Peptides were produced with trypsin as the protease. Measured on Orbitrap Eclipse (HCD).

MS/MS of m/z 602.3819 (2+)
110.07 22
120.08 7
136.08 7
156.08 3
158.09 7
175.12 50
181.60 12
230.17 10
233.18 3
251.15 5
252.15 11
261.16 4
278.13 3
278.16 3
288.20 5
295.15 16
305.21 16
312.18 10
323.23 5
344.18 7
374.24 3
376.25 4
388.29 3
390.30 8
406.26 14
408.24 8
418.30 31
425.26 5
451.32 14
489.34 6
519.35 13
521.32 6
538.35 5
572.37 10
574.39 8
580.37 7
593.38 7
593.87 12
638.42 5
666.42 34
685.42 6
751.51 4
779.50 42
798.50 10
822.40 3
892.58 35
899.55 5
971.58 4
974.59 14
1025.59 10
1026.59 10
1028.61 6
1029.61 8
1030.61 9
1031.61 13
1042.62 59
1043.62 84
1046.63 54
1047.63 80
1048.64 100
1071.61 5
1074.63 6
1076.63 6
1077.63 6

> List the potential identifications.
{"(tmtpro)-TIFLLHR": "99%"}

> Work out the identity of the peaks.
[(110.07, "imm(H)"), (120.08, "imm(F)"), (158.09, "y1-NH3"), (175.12, "y1"), (261.16, "y4-NH3++"), (295.15, "y2-NH3"), (305.21, "cleaved tag"), (312.18, "y2"), (374.24, "IFL internal"), (406.26, "b1"), (408.24, "y3-NH3"), (425.26, "y3"), (519.35, "b2"), (521.32, "y4-NH3"), (538.35, "y4"), (593.38, "precursor-H2O++"), (593.87, "precursor-NH3++"), (638.42, "a3"), (666.42, "b3"), (685.42, "y5"), (751.51, "a4"), (779.50, "b4"), (798.50, "y6"), (892.58, "b5")]